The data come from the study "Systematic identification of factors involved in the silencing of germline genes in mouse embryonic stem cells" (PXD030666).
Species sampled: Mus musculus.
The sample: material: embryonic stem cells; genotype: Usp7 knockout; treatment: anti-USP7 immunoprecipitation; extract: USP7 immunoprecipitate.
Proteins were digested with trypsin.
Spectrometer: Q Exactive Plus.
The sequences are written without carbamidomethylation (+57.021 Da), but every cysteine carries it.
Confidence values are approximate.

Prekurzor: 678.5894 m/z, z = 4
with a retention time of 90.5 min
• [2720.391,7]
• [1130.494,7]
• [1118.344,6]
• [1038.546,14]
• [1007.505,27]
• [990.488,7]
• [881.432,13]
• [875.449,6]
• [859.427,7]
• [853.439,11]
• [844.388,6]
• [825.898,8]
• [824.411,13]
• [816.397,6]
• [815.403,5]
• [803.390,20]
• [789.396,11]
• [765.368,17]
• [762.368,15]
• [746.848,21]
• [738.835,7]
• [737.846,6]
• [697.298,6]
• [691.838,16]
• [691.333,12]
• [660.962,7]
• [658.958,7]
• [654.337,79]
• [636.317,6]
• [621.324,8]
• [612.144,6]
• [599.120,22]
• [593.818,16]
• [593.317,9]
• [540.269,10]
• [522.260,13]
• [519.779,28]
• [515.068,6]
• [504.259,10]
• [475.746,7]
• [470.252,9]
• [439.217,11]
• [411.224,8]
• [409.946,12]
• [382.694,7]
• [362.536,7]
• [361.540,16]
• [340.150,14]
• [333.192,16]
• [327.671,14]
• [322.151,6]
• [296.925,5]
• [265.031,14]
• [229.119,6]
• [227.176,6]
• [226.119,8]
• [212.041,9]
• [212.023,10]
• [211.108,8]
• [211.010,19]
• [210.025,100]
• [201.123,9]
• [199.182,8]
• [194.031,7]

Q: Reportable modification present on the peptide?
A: Yes, the following: cyclisation to pyroglutamate on the N-terminus.

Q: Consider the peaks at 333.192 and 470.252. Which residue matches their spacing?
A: The distance between the peaks is 137.060, which fits the residue mass of histidine (H), 137.059.

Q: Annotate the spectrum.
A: y(2) = 333.192 | y(3) = 470.252 | y(5) = 654.337 | y(5) 2+ = 327.671 | y(7) = 853.439 | y(8) 2+ = 475.746 | y(9) = 1007.505 | y(9) 2+ = 504.259 | b(2) = 211.108 | b(3) = 340.150 | b(4) = 439.217 | b(5) = 540.269 | b(13) 2+ = 746.848 | b(14) 2+ = 803.390 | b(16) 2+ = 881.432 | y(6)-NH3 = 765.368 | y(6)-H2O 2+ = 382.694 | y(9)-NH3 = 990.488 | b(5)-H2O = 522.260 | b(6)-H2O = 621.324 | b(13)-H2O 2+ = 737.846 | a(4) = 411.224 | internal GPA = 226.119 | internal PSH = 322.151

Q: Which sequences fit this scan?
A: (-17.03)-QVEVTVHKGDQCQLVGPAQPSHWK
Certainty: 0.99